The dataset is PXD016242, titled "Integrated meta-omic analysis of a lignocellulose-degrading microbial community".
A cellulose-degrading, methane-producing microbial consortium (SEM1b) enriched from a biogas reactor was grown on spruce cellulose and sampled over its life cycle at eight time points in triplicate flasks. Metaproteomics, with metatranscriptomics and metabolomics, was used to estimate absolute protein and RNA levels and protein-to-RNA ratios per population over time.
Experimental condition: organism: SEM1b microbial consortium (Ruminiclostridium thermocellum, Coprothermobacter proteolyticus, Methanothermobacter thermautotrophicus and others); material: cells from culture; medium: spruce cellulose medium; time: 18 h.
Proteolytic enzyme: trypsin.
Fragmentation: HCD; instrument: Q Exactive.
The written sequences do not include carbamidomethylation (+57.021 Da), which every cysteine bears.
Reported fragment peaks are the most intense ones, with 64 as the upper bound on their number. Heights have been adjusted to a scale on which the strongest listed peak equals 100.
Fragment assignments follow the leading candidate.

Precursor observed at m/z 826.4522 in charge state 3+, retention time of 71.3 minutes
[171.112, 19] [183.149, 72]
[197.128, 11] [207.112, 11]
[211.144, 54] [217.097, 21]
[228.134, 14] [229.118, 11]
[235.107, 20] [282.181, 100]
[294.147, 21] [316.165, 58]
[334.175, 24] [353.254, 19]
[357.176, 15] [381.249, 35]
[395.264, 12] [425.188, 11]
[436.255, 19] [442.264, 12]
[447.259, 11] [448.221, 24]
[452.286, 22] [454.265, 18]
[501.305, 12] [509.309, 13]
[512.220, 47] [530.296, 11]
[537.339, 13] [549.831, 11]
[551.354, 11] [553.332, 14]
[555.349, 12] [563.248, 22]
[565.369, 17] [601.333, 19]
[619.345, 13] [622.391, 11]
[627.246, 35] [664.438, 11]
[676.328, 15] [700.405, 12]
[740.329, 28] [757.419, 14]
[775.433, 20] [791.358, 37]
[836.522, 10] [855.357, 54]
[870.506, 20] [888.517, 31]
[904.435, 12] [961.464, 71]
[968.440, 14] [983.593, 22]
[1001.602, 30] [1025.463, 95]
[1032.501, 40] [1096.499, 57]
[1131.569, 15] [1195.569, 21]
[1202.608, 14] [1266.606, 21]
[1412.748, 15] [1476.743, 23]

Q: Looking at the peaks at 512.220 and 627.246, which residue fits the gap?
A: The gap amounts to 115.026; the matching residue is aspartate (D) at residue mass 115.027.

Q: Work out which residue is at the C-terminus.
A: That is lysine (K).

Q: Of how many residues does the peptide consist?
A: The peptide has 24 residues.

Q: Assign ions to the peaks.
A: 294.147 [y2 +M(+15.99)K]; 425.188 [y3 +M]; 512.220 [y4 +S]; 627.246 [y5 +D]; 740.329 [y6 +I]; 855.357 [y7 +D]; 968.440 [y8 +I]; 1025.463 [y9 +G]; 1096.499 [y10 +A]; 1195.569 [y11 +V]; 1266.606 [y12 +A]; 1476.743 [y14 +PI]; 235.107 [b2 +FS]; 334.175 [b3 +V]; 447.259 [b4 +L]; 619.345 [b6 +TA]; 775.433 [b8 +VG]; 888.517 [b9 +L]; 1001.602 [b10 +L]; 448.221 [y4-CH4SO]; 563.248 [y5-CH4SO]; 676.328 [y6-CH4SO]; 791.358 [y7-CH4SO]; 961.464 [y9-CH4SO]; 1032.501 [y10-CH4SO]; 1131.569 [y11-CH4SO]; 1202.608 [y12-CH4SO]; 1412.748 [y14-CH4SO]; 217.097 [b2-H2O]; 316.165 [b3-H2O]; 530.296 [b5-H2O]; 601.333 [b6-H2O]; 700.405 [b7-H2O]; 757.419 [b8-H2O]; 870.506 [b9-H2O]; 983.593 [b10-H2O]; 207.112 [a2]; 171.112 [int(AV)]; 183.149 [int(LP-CO)]; 211.144 [int(LP)]; 228.134 [int(AVG)]; 229.118 [int(ID)]; 282.181 [int(PIA)]; 357.176 [int(AGID)]; 381.249 [int(GLLP)]; 395.264 [int(LPIA)]; 452.286 [int(PIAVA)]; 509.309 [int(PIAVAG)]

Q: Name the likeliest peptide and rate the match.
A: FSVLTAVGLLPIAVAGIDIDSMM(+15.99)K
Estimated confidence: 95%

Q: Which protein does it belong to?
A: Glucose-6-phosphate isomerase (pgi, A3DBX9, Acetivibrio thermocellus), residues 208 to 231.

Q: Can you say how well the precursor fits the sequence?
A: Compared with the calculated m/z (826.4513), the error amounts to +1.1 ppm.

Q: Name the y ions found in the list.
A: y2, y3, y4, y5, y6, y7, y8, y9, y10, y11, y12 and y14.

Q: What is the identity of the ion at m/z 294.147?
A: Assignment for m/z 294.147: y2, i.e. the last 2 residues (MK), charge 1+.